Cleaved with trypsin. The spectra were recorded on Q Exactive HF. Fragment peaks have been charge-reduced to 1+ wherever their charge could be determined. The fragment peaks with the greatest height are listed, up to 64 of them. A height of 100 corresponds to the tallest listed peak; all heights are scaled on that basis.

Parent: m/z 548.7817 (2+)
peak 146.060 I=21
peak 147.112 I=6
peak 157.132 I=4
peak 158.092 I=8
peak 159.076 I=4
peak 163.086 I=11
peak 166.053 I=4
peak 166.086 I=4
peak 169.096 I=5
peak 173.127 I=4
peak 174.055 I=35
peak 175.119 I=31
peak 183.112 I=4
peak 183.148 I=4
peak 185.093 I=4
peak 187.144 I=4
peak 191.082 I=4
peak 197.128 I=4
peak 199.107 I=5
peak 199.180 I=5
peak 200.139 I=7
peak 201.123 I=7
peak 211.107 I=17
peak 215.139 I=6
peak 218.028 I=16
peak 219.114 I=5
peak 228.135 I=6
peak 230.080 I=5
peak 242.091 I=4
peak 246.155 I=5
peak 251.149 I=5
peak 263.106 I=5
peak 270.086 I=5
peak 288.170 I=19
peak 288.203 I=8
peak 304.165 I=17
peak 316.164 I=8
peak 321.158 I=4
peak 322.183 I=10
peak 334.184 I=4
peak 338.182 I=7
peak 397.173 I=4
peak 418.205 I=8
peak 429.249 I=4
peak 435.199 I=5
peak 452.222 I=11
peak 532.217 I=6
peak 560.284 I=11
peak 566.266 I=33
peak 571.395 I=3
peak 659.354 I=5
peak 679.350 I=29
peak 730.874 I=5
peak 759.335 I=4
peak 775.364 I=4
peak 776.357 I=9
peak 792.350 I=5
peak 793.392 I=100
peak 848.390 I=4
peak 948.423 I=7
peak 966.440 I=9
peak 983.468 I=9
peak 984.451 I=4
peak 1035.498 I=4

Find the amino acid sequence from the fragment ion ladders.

Precursor at m/z 548.7817 and 2+, hence neutral mass 1095.549 Da.

With water plus a proton (19.018) as the starting point, the y ladder from the C-terminus reads:
y1 175.119: +156.101 = R
y2 338.182: +163.063 = Y
y3 452.222: +114.040 = N
y4 566.266: +114.044 = N
y5 679.350: +113.084 = L/I
y6 793.392: +114.042 = N
y7 983.468: +190.076 = W(+3.99)
What is left from the last y ion to MH+: 113.09 = L/I

From a start of one proton (1.007), the b ions read from the N-terminal end:
b2 304.165: +303.158 = a gap, perhaps F + R
b3 418.205: +114.040 = N

The peptide that matches is LW(kyn)NLNNYR, with a calculated mass of 1095.546 Da. The masses do not tell L from I, so that choice is not read from the ladders.

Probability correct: 90%
Fragment annotation:
- 158.092: y1-NH3
- 175.119: y1
- 200.139: NL-CO internal
- 228.135: NL internal
- 304.165: b2
- 321.158: y2-NH3
- 338.182: y2
- 418.205: b3
- 435.199: y3-NH3
- 452.222: y3
- 566.266: y4
- 679.350: y5
- 793.392: y6
- 966.440: y7-NH3
- 983.468: y7